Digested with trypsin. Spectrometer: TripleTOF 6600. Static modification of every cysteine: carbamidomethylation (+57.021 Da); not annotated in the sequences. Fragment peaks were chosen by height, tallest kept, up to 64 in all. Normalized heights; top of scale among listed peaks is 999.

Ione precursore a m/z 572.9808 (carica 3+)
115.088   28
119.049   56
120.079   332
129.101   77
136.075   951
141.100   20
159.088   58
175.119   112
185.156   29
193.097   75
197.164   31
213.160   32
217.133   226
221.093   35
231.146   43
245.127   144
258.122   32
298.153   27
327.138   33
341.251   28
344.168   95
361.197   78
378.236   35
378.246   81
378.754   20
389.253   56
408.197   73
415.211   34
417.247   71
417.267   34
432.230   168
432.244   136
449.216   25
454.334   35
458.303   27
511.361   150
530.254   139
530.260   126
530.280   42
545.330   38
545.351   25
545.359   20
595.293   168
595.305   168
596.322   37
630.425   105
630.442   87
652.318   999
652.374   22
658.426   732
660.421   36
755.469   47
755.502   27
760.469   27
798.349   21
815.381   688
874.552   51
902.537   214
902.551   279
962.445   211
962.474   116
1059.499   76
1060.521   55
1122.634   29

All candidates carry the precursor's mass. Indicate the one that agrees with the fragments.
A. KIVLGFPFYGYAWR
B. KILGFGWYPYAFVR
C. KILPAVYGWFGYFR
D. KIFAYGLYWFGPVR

Best fit: A
The matched b and y ions number 19 for A, 1 for B, 1 for C and 2 for D.

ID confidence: 95%
Alternative assignments: KLVLGFPFYGYAWR (5%)
Assignments for the leading candidate:
120.079	Imm-F
136.075	Imm-Y
175.119	y1
193.097	int. YG-CO
213.160	int. IV
217.133	int. FP-CO
221.093	int. YG
245.127	int. FP
258.122	int. AW
298.153	y4++
341.251	b3
344.168	y2-NH3
361.197	y2
378.246	b7++
378.754	b7++ 13C
408.197	y6++
415.211	y3-NH3
417.247	int. VLGF
432.230	y3
449.216	int. GFPF
454.334	b4
511.361	b5
530.254	y8++
530.280	y13+++
595.293	y4
630.425	a6
652.318	y5
658.426	b6
755.469	b7
798.349	y6-NH3
815.381	y6
874.552	a8
902.551	b8
962.445	y7
1059.499	y8
1122.634	b10